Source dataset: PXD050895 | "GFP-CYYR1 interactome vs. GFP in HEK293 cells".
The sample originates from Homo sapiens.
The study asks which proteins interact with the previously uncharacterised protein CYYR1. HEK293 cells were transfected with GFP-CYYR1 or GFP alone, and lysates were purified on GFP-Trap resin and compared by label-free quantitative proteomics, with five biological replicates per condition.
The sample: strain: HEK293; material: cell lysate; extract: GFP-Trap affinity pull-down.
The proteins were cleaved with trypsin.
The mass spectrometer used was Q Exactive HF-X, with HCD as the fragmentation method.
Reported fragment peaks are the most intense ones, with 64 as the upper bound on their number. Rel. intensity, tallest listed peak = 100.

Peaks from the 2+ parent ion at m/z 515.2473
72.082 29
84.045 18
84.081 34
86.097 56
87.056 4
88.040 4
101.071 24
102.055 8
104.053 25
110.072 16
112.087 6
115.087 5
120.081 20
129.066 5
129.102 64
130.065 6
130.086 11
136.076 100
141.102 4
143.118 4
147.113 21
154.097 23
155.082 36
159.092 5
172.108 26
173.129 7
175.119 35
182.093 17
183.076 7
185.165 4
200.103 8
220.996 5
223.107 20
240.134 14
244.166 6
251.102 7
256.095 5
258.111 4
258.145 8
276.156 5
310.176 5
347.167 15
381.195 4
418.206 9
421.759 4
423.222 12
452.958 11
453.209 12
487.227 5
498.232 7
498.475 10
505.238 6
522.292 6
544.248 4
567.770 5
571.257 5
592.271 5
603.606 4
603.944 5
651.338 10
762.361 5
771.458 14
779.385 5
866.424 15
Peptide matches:
#1 YSQEVFEK [99%]
Monoisotopic mass: 1028.4815 Da | Precursor mass error: -1.4 ppm | Explained intensity: 48% | Cleavages seen: 7 of 7 | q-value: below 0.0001 | Protein: Apoptosis regulatory protein Siva (SIVA1, O15304) | Protein positions: 34-41 | Observed mass: 1028.480 Da | Residues whose order the peaks leave open: none
Annotated peaks: 136.076 is imm. Y; 129.102 is y1-H2O; 84.081 is imm. K-NH3; 72.082 is imm. V; 101.071 is imm. Q; 147.113 is y1; 223.107 is a2; 120.081 is imm. F; 84.045 is imm. E-H2O; 866.424 is y7; 423.222 is y3; 130.086 is y1-NH3; 651.338 is y5; 102.055 is imm. E; 258.145 is y2-H2O; 251.102 is b2; 522.292 is y4; 276.156 is y2; 779.385 is y6; 762.361 is y6-NH3; 381.195 is y6-H2O^2